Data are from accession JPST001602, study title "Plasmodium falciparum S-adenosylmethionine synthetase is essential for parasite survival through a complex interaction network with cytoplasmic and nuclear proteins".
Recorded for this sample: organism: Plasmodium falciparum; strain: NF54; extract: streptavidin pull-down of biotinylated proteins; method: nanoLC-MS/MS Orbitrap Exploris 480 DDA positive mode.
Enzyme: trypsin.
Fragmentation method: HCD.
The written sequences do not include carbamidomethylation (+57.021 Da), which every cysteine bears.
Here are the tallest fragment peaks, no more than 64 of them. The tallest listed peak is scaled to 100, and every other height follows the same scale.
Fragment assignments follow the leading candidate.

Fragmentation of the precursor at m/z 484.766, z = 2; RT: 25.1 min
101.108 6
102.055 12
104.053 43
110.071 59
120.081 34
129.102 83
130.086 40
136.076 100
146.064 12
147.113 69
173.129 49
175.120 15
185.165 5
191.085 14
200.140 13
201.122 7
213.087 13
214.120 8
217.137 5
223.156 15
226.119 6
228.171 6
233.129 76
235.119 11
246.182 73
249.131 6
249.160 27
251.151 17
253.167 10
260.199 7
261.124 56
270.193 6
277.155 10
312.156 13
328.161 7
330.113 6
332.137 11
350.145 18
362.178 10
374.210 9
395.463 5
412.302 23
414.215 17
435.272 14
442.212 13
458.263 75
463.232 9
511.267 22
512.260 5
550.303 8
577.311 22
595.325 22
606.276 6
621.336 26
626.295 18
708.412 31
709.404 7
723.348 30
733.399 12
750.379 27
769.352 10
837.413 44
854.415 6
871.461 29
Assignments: {"101.108": "immonium K", "110.071": "immonium H", "129.102": "y1-H2O", "130.086": "y1-NH3", "136.076": "immonium Y", "147.113": "y1", "213.087": "internal PD", "223.156": "internal IH-CO", "228.171": "y2-H2O", "233.129": "a2", "235.119": "internal HP", "246.182": "y2", "249.160": "internal YI-CO", "251.151": "internal IH", "261.124": "b2", "277.155": "internal YI", "312.156": "internal PDV", "350.145": "internal HPD", "362.178": "b6++", "374.210": "b3", "414.215": "internal YIH", "458.263": "y4", "463.232": "internal IHPD", "511.267": "b4", "577.311": "y5-H2O", "595.325": "y5", "708.412": "y6", "723.348": "b6", "871.461": "y7"}
Peptide call: PYIHPDVK (0.99)
Modifications: none; Elemental formula: C46H69N11O12; Calculated monoisotopic mass: 967.5127 Da; Bond coverage: 6 of 7; Specificity: one end was not made by the enzyme